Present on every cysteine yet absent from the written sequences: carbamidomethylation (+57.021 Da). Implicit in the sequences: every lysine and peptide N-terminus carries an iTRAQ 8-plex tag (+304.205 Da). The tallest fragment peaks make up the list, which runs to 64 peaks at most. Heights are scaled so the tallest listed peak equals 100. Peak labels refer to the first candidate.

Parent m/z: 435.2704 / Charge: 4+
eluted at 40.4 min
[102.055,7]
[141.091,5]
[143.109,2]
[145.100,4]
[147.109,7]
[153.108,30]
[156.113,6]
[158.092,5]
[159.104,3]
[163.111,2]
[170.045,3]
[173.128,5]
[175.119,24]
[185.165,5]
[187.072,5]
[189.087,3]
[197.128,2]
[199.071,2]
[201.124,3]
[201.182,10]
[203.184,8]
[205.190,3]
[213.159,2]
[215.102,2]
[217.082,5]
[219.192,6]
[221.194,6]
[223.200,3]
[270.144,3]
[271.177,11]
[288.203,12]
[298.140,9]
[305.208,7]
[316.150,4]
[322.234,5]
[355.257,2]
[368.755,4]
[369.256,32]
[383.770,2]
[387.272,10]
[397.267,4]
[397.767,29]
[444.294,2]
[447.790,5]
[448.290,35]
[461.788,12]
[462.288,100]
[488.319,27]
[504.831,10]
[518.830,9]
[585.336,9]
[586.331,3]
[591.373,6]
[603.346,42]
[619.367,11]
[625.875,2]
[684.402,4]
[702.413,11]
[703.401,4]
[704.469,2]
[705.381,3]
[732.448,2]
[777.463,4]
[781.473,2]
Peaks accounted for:
462.29 → b3(2+)
603.35 → y5
369.26 → b1(2+)
397.77 → b2(2+)
488.32 → y4
175.12 → y1
288.20 → y2
271.18 → y2-NH3
702.41 → y6
387.27 → y3
585.34 → y5-H2O
298.14 → int VDT-H2O
518.83 → b4(2+)
102.06 → Imm-E
185.17 → int IV-CO
173.13 → int TV-CO
187.07 → int GE
158.09 → y1-NH3
217.08 → int DT
684.40 → y6-H2O
316.15 → int VDT
189.09 → int DT-CO
201.12 → int TV
215.10 → int VD
213.16 → int IV
199.07 → int DT-H2O
625.88 → b6(2+)
Ranking: {"KGEIVDTVLR": 0.99}
Modified residues: only the fixed ones; Calculated mass: 1737.0610 Da; Bond coverage: 9 of 9; Order not shown by the fragments: none

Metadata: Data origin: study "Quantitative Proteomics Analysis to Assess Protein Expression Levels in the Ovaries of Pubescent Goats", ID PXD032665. Sample origin: Capra hircus. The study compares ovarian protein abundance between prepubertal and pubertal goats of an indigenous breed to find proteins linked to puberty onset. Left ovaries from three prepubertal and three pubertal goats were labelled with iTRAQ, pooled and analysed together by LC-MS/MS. Sample conditions: strain: Anhui white goat; material: ovary; itraq mix: prepubertal and pubertal ovaries. enzyme=trypsin. Instrument used: Q Exactive HF.